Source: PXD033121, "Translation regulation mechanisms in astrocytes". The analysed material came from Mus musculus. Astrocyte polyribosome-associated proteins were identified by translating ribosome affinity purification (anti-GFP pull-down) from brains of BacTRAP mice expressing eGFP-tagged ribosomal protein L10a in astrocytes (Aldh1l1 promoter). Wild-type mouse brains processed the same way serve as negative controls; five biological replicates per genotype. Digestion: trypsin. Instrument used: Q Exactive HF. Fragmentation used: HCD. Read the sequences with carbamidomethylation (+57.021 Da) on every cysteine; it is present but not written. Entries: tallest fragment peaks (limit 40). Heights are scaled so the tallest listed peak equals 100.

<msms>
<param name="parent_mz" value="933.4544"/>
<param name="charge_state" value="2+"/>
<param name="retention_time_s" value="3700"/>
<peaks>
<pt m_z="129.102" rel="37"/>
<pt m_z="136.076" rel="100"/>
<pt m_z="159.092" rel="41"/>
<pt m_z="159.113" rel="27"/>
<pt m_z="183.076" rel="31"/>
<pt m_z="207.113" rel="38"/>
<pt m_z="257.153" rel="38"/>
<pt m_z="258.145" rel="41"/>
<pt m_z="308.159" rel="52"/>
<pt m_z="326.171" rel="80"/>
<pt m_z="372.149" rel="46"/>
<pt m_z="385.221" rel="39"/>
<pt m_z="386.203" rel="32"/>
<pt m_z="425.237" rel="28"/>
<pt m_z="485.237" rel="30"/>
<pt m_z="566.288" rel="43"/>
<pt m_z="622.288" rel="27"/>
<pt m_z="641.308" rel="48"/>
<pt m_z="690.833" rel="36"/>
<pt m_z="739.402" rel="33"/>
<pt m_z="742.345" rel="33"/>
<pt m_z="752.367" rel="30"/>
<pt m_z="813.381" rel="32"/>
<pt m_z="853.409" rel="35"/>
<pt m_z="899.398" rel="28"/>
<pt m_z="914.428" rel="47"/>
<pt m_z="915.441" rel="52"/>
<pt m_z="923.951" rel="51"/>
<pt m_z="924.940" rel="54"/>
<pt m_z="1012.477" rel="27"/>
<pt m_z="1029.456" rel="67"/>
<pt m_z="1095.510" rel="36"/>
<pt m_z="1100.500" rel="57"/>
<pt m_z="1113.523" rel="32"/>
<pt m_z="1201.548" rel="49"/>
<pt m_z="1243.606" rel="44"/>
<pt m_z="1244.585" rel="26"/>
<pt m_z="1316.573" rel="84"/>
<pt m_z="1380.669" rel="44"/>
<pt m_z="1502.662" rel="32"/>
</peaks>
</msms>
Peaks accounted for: no ion series assigned
Peptide: not identified